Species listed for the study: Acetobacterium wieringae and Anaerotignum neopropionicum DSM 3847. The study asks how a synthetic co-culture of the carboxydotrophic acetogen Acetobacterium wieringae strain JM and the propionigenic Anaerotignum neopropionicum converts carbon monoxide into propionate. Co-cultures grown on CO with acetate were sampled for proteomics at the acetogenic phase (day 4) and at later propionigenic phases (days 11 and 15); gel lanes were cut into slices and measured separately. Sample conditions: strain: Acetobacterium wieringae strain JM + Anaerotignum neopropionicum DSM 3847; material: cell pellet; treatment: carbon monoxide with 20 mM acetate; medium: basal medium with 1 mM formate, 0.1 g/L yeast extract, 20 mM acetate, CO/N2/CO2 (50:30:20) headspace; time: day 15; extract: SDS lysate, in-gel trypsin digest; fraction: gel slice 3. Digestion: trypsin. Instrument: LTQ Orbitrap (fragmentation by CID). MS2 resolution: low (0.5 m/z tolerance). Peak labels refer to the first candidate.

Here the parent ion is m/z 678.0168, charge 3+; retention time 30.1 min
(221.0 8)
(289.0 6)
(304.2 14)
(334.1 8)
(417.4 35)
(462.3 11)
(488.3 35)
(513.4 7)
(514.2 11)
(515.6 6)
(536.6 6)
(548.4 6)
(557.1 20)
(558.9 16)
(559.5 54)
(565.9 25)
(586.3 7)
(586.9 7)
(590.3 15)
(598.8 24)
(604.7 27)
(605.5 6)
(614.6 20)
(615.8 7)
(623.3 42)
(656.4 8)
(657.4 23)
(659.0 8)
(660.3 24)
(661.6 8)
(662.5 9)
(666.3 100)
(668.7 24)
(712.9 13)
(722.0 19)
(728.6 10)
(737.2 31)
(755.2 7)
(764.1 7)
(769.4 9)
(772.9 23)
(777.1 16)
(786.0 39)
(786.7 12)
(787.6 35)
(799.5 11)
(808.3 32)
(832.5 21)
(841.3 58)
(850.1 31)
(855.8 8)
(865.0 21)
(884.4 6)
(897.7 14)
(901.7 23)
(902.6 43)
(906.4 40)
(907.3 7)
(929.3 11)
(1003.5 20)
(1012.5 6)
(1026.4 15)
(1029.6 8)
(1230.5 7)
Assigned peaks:
y2 +ER 304.2
y3 +I 417.4
y4 +A 488.3
y5 +A 559.5
y7 +LD 787.6
y8 +D 902.6
y9 +T 1003.5
y13++ 722.0
y14++ +K 786.0
y15++ +Q 850.1
y16++ +L 906.4
b2 +GY 221.0
b3 +L 334.1
b4 +Q 462.3
b5 +K 590.3
b8 +PVD 901.7
b9 +Q 1029.6
b9++ 515.6
b10++ +T 565.9
b11++ +D 623.3
b13++ +LD 737.2
b14++ +A 772.9
b15++ +A 808.3
b16++ +I 865.0
y6-H2O 656.4
y6-NH3 657.4
y13-H2O++ 712.9
y14-H2O++ 777.1
y16-H2O++ 897.7
b9-NH3 1012.5
b10-H2O++ 557.1
b11-H2O++ 614.6
b13-H2O++ 728.6
b14-H2O++ 764.1
b15-H2O++ 799.5
b7-NH3 or y7-H2O 769.4
Interpretation: GYLQKPVDQTDLDAAIER
Confidence: 99%
Lower-ranked matches: none
PTMs: none
Mass error: +0.6 ppm
Share of listed intensity explained: 63%
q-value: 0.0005
Precursor neutral mass: 2031.029 Da
Order not fixed by the main ion series: G1-Y2, P6-D8, L12-D13, E17-R18